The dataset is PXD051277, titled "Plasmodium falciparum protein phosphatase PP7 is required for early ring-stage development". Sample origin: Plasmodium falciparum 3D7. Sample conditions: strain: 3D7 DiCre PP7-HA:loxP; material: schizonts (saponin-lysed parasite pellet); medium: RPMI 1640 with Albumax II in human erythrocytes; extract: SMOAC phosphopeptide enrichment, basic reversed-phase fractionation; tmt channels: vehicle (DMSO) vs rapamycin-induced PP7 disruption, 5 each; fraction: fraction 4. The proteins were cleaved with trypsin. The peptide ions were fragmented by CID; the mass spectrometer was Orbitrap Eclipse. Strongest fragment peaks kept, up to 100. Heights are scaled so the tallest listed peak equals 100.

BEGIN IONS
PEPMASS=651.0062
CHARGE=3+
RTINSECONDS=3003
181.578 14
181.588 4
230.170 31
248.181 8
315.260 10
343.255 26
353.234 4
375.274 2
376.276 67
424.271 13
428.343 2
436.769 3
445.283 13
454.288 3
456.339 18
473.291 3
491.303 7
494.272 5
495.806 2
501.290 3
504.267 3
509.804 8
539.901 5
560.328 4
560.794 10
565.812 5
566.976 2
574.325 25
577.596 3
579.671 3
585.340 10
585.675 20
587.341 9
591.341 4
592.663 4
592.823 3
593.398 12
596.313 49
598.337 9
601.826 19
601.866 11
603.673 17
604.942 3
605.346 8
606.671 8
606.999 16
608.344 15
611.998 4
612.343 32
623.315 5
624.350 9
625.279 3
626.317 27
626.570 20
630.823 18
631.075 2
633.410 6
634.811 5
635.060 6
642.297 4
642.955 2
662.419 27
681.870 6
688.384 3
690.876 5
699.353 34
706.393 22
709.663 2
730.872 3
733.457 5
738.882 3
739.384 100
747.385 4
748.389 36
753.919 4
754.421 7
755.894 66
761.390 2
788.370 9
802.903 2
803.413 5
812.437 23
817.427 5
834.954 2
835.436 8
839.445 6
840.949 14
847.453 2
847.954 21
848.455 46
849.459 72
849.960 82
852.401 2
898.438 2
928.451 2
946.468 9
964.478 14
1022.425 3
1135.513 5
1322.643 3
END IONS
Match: (tmt)-IIHS(ph)AREETNDK(tmt) (0.99)
PTMs: a TMT 6/10/11-plex tag on the N-terminus, phosphorylation on S4 and a TMT 6/10/11-plex tag on K12
Molecular formula: C74[13C]8H138N21[15N]2O29P
Theoretical neutral mass: 1949.9978 Da
Precursor mass error: -0.5 ppm
Share of listed intensity explained: 47%
Bonds covered: 11 of 11
Neutral mass: 1949.997 Da
Residues whose order the peaks leave open: none
Peaks accounted for:
ion	m/z
whole tag	230.170
a1+	315.260
b1+	343.255
y1+	376.276
a2+	428.343
b6-H3PO4++	445.283
b2+	456.339
y2-H2O+	473.291
y2+	491.303
b6++	494.272
b7-H3PO4++	509.804
y7++	560.794
b8-H3PO4++	574.325
y3-H2O+	587.341
b3+	593.398
y8++	596.313
y3+	605.346
b8++	623.315
y9-H3PO4++	630.823
b4-H3PO4+	662.419
b10-H3PO4++	681.870
y4-H2O+	688.384
y10-H3PO4++	699.353
y4+	706.393
b5-H3PO4+	733.457
b11-H3PO4++	739.384
y11-H3PO4++	755.894
b11++	788.370
y5-H2O+	817.427
y5+	835.436
y6-H2O+	946.468
y6+	964.478